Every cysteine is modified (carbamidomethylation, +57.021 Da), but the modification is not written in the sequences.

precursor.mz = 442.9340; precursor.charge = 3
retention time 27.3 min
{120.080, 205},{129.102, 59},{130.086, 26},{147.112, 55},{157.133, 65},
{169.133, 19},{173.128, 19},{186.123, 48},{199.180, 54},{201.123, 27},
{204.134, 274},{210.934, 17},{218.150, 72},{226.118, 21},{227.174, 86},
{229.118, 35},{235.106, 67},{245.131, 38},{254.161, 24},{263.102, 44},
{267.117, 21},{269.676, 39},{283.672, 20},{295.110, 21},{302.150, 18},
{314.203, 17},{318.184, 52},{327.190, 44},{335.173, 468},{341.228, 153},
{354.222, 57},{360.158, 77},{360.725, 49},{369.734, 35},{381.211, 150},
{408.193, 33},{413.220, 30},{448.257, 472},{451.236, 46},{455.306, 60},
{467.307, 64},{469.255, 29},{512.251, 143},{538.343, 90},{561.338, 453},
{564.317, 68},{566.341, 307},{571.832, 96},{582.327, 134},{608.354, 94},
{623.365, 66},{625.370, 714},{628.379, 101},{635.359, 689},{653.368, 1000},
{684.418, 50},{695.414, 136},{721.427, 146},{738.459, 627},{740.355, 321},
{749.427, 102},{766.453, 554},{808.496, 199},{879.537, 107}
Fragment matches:
- 653.368: b(6)
- 635.359: b(6)-H2O
- 738.459: a(7)
- 766.453: b(7)
- 448.257: y(4)
- 335.173: y(3)
- 561.338: y(5)
- 566.341: b(5)
- 204.134: y(2)
- 341.228: b(3)
- 582.327: b(11)-NH3 2+
- 879.537: b(8)
- 749.427: b(7)-NH3
- 628.379: y(11) 2+
- 571.832: y(10) 2+
- 538.343: a(5)
- 227.174: int. II
- 157.133: a(2)
- 129.102: y(1)-H2O
- 147.112: y(1)
- 199.180: int. II-CO
- 318.184: b(6)-H2O 2+
- 186.123: y(2)-H2O
- 327.190: b(6) 2+
- 245.131: int. LM
- 201.123: int. SI
- 130.086: y(1)-NH3
- 254.161: int. RP
- 226.118: int. PQ
- 283.672: b(5) 2+
- 173.128: int. SI-CO
- 302.150: int. LMG
- 314.203: int. SII
Leading candidate: ALRPQSIILMGK - firm
Formula: C59H107N17O15S; Explained intensity: 67%; Backbone bonds with an ion: 10 of 11; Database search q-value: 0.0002; Precursor neutral mass: 1325.780 Da; Stretches of unproven order: P4-Q5

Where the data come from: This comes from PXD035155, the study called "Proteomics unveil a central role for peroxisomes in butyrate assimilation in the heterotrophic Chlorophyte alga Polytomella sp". The sample was obtained from Polytomella sp. SAG 198.80. Proteins were digested with trypsin. The instrument used was Q Exactive HF.